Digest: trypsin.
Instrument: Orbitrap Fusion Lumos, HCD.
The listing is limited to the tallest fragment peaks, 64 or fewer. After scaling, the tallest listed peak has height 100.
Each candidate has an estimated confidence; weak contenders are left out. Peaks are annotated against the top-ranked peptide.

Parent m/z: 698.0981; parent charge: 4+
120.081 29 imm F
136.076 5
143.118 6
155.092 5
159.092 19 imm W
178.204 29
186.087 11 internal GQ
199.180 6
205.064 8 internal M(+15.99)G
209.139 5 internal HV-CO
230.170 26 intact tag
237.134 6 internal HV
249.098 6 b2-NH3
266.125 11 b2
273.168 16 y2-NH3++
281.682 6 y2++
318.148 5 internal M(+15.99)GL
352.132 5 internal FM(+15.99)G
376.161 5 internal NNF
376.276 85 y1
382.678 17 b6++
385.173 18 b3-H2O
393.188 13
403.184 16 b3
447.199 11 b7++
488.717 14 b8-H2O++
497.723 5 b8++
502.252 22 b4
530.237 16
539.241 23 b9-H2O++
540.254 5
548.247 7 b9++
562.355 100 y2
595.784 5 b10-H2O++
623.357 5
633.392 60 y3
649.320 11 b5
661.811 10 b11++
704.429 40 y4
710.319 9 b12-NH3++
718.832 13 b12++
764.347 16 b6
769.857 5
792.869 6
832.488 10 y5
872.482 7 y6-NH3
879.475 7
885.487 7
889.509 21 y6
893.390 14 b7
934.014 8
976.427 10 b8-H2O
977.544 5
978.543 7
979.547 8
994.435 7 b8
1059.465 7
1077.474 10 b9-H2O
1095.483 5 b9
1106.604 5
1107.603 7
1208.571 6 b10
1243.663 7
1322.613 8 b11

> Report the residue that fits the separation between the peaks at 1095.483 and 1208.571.
It works out to 113.088, which fits leucine or isoleucine (L/I) (residue mass 113.084).

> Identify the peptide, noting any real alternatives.
1) HQHVFDETTLNNFM(+15.99)GLGQAAWK(+229.16), very high, 99%

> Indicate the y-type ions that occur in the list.
y1, y2, y3, y4, y5 and y6.